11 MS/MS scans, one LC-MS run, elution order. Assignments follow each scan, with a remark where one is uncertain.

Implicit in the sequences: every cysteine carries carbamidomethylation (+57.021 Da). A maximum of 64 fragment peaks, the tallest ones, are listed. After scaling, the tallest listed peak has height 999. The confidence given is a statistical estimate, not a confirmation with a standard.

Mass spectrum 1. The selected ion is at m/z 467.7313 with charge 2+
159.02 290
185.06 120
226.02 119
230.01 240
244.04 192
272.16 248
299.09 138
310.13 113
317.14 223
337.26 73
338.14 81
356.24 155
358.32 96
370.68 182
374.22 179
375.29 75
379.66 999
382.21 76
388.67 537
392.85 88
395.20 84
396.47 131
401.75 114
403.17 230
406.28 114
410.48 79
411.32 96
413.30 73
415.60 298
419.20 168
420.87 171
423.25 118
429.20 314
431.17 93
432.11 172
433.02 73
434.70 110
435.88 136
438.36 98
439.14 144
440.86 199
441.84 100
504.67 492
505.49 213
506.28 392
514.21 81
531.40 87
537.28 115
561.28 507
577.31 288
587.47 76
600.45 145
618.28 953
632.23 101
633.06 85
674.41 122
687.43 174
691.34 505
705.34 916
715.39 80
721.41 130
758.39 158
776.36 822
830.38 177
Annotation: y3 (403.17) | y5 (561.28) | y6 (618.28) | y7 (705.34) | y8 (776.36) | y8 2+ (388.67) | b2 (159.02) | b3 (230.01) | b4 (317.14) | b5 (374.22) | b6 (431.17) | y8-H2O (758.39) | y9-NH3 (830.38) | b4-H2O (299.09) | b6-H2O (413.30) | b7-H2O (514.21) | y2-H2O or y5-H2O 2+ (272.16)
Top candidate: SAASGGTLDR [0.99]

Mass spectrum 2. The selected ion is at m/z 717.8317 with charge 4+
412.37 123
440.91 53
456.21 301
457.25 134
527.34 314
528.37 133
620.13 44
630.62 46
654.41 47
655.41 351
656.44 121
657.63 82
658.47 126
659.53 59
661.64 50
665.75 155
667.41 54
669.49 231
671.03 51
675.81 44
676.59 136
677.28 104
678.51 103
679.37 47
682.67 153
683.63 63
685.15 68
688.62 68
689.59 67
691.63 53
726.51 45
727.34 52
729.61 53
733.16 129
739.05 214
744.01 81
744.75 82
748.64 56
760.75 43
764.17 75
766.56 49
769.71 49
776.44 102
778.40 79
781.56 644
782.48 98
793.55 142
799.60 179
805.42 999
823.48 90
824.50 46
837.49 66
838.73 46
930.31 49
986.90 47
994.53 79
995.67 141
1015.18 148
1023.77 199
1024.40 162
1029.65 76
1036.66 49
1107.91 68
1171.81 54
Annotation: nothing assigned
Top candidate: no peptide assigned

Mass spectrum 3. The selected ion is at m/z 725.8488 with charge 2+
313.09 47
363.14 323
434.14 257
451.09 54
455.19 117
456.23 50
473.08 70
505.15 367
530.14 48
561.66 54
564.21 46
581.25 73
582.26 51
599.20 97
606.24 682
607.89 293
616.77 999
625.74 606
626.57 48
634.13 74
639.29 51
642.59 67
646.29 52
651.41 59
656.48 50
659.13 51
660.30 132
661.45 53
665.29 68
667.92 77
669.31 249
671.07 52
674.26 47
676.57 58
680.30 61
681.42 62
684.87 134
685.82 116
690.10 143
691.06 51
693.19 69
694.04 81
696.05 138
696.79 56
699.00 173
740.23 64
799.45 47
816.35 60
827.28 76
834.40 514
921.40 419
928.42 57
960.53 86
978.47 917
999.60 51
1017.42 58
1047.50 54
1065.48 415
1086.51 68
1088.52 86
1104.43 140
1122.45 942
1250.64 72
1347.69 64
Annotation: y3 (363.14) | y4 (434.14) | y5 (505.15) | y6 (606.24) | y8 (834.40) | y9 (921.40) | y10 (978.47) | y11 (1065.48) | y12 (1122.45) | y13 (1250.64) | y13 2+ (625.74) | y14 2+ (669.31) | b5 (473.08) | b6 (530.14) | b11 (1017.42) | b12 (1088.52) | y8-H2O (816.35) | y11-H2O (1047.50) | y12-H2O (1104.43) | y13-H2O 2+ (616.77) | y14-H2O 2+ (660.30) | b5-H2O (455.19) | b7-H2O (599.20) | b9-H2O (827.28) | b10-H2O (928.42)
Top candidate: LSQGSGSS(fo)ITAAGMR [0.80]; else LSQGSGSSIT(fo)AAGMR [0.05]

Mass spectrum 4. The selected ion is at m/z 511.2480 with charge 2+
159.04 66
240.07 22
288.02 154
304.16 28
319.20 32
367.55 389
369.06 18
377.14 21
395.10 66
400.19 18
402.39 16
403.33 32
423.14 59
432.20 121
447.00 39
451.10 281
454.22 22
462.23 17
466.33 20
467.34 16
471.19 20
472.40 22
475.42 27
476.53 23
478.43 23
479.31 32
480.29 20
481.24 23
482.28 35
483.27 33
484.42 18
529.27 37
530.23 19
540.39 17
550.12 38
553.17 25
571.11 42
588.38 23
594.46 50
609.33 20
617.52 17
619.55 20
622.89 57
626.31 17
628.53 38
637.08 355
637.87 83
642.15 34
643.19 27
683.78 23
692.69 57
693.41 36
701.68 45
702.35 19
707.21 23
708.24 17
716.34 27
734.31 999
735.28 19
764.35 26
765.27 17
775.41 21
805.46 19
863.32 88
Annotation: y2 (304.16) | y3 (451.10) | y4 (550.12) | y5 (637.08) | y6 (734.31) | y6 2+ (367.55) | y7 (863.32) | y7 2+ (432.20) | b2 (159.04) | b3 (288.02) | b6 (571.11) | y6-H2O (716.34) | b6-H2O (553.17) | y6 isotope (735.28)
Top candidate: SAEPSVFT(fo)R [0.85]

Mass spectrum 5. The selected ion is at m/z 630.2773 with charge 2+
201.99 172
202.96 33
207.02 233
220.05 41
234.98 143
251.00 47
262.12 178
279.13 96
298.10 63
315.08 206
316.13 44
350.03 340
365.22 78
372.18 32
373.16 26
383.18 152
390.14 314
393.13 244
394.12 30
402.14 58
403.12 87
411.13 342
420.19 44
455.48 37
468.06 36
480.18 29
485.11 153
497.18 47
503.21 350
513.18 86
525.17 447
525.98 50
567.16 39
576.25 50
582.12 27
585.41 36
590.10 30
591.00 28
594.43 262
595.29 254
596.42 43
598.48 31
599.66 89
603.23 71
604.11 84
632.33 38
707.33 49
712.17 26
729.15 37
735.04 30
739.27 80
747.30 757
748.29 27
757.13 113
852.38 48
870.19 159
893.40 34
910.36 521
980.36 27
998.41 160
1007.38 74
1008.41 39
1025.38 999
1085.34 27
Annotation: y2 (262.12) | y3 (390.14) | y4 (503.21) | y5 (632.33) | y6 (747.30) | y7 (910.36) | y8 (1025.38) | b2 (234.98) | b3 (350.03) | b6 (757.13) | b7 (870.19) | b8 (998.41) | b9 (1085.34) | y3-H2O (372.18) | y7-NH3 (893.40) | y8-H2O (1007.38) | b6-H2O (739.27) | b7-H2O (852.38) | b8-H2O (980.36) | a2 (207.02) | a4 (485.11) | b4 or y8 2+ (513.18) | y6 isotope (748.29)
Top candidate: AYDYDELQSR [0.99]

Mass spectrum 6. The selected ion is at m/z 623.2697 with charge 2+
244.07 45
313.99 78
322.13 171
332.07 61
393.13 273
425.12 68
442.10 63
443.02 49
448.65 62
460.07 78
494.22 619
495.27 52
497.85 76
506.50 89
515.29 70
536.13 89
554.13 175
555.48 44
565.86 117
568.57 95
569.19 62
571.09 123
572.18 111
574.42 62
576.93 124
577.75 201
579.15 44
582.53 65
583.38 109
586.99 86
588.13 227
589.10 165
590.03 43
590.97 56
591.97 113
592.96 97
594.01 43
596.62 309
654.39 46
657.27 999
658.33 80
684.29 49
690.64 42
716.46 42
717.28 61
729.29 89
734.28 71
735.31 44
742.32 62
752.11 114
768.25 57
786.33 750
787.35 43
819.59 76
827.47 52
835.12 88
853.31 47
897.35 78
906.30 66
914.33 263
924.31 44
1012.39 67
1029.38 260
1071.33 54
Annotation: y2 (322.13) | y3 (393.13) | y4 (494.22) | y5 (657.27) | y6 (786.33) | y7 (914.33) | y8 (1029.38) | y8 2+ (515.29) | y9 2+ (565.86) | b3 (332.07) | b4 (460.07) | b6 (752.11) | b7 (853.31) | b8 (924.31) | b9 (1071.33) | y6-H2O (768.25) | y7-NH3 (897.35) | y8-NH3 (1012.39) | b3-H2O (313.99) | b4-H2O (442.10) | b5-H2O (571.09) | b6-H2O (734.28) | b8-H2O (906.30) | y4 isotope (495.27) | y5 isotope (658.33) | y6 isotope (787.35)
Top candidate: N(deam)TDQEYTAFR [0.99]

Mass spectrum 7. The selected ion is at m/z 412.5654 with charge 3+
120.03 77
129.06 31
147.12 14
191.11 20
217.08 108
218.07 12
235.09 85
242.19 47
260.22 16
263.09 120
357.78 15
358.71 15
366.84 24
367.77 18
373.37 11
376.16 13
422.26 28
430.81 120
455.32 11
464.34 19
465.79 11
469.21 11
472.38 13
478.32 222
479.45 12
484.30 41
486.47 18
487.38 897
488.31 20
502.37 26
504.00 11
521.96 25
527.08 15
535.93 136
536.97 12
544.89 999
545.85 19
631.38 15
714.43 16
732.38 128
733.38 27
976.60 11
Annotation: y4 (502.37) | y6 (732.38) | y6 2+ (366.84) | y7 2+ (430.81) | y8 2+ (487.38) | y9 2+ (544.89) | b2 (263.09) | y1-H2O (129.06) | y2-H2O (242.19) | y4-H2O (484.30) | y8-H2O 2+ (478.32) | y9-H2O 2+ (535.93) | a2 (235.09) | y6 isotope (733.38)
Top candidate: FDLKTET(fo)ILK [0.90]

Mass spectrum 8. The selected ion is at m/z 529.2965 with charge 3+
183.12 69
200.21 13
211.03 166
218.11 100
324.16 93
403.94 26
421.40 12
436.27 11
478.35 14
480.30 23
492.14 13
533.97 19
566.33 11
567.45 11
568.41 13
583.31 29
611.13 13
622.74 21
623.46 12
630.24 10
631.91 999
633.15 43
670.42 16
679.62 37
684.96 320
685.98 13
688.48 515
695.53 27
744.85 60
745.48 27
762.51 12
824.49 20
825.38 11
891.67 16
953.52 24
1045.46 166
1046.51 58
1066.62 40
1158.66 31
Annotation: y2 (218.11) | y6 (695.53) | y7 (824.49) | y8 (953.52) | y9 (1066.62) | y11 2+ (631.91) | y12 2+ (688.48) | y13 2+ (744.85) | b2 (211.03) | b3 (324.16) | b7 (762.51) | b12 2+ (684.96) | y11-H2O 2+ (622.74) | y12-H2O 2+ (679.62) | a2 (183.12) | y7 isotope (825.38)
Top candidate: PLIPVLEEYKADAK [0.99]

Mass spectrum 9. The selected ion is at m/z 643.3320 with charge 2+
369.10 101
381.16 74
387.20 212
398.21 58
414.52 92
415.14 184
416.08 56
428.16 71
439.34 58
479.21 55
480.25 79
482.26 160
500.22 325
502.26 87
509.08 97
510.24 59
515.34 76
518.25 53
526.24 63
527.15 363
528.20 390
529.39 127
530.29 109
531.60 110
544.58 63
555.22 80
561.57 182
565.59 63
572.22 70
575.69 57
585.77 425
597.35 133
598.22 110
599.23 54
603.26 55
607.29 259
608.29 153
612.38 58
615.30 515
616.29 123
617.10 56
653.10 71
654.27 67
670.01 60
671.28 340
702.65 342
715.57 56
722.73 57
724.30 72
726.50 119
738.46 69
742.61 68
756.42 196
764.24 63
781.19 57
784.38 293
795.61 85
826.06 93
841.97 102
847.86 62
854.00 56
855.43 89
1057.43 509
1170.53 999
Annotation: y5 (502.26) | y6 (615.30) | b6 (572.22) | b7 (671.28) | b8 (784.38) | b9 (855.43) | b11 (1057.43) | b12 (1170.53) | y6-H2O (597.35) | b6-NH3 (555.22) | a8 (756.42) | y6 isotope (616.29)
Top candidate: (fo)-QSSGLAVIASDLP [0.60]; else QSS(fo)GLAVIASDLP [0.10]; else QS(fo)SGLAVIASDLP [0.10]

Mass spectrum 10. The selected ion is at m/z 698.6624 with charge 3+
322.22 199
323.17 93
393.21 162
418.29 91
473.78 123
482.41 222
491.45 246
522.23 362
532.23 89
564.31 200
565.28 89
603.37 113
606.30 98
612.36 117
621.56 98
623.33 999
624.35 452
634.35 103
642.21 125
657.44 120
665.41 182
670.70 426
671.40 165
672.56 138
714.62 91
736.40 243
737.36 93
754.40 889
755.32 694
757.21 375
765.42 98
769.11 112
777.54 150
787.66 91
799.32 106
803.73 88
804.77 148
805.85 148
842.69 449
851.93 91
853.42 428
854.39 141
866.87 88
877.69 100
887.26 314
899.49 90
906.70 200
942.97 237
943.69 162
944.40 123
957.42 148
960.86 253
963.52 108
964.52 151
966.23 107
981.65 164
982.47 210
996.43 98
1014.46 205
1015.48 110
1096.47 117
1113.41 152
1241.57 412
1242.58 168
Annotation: y2 (322.22) | y3 (393.21) | y4 (522.23) | y5 (623.33) | y6 (754.40) | y7 (853.42) | y8 (981.65) | y8 2+ (491.45) | b5 (564.31) | b6 (665.41) | b9 (1014.46) | b11 (1241.57) | b11 2+ (621.56) | b12 2+ (670.70) | b16 2+ (887.26) | y5-NH3 (606.30) | y8-H2O (963.52) | y8-NH3 (964.52) | b9-H2O (996.43) | b11-H2O 2+ (612.36) | b15-H2O 2+ (842.69) | b13 2+ or y6-H2O (736.40) | b5 isotope (565.28) | y5 isotope (624.35) | y7 isotope (854.39) | b9 isotope (1015.48) | b11 isotope (1242.58)
Top candidate: (fo)-YTSALTYDAVQVMTEAFR [0.35]; else YTS(fo)ALTYDAVQVMTEAFR [0.30]; else YT(fo)SALTYDAVQVMTEAFR [0.15]

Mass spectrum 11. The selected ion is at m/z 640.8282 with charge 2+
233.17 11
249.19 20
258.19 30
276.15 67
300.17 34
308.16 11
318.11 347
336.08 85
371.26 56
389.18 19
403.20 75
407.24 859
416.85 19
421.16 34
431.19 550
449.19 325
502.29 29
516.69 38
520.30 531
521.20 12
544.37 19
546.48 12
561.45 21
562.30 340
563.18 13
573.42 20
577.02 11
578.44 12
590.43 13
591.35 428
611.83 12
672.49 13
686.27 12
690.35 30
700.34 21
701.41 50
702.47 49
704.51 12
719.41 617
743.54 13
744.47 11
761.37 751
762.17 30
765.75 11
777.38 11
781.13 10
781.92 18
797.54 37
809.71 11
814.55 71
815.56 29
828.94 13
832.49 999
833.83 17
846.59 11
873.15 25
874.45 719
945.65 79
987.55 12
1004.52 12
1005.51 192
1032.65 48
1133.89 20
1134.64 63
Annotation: y2 (276.15) | y3 (407.24) | y4 (520.30) | y5 (591.35) | y6 (719.41) | y7 (832.49) | y8 (945.65) | y9 (1032.65) | b3 (336.08) | b4 (449.19) | b5 (562.30) | b6 (690.35) | b7 (761.37) | b8 (874.45) | b9 (1005.51) | b10 (1134.64) | y2-H2O (258.19) | y4-H2O (502.29) | y5-H2O (573.42) | y6-H2O (701.41) | y7-H2O (814.55) | b3-H2O (318.11) | b4-H2O (431.19) | a4 (421.16) | y4 isotope (521.20) | b5 isotope (563.18) | b7 isotope (762.17) | y7-H2O isotope (815.56)
Top candidate: (fo)-GYSILQAIMEK [0.90]

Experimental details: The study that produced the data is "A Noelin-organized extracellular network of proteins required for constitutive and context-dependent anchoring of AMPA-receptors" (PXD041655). Species in the dataset: Mus musculus and Rattus norvegicus. Experimental condition: method: Orbitrap Elite, nanoLC-MS/MS, CID top-10, positive; genotype: wild type; treatment: affinity purification with anti-His-tag antibody. Enzymatic digestion was performed using trypsin. The data were collected using CID fragmentation. Expect fragment mass errors of up to 0.5 m/z.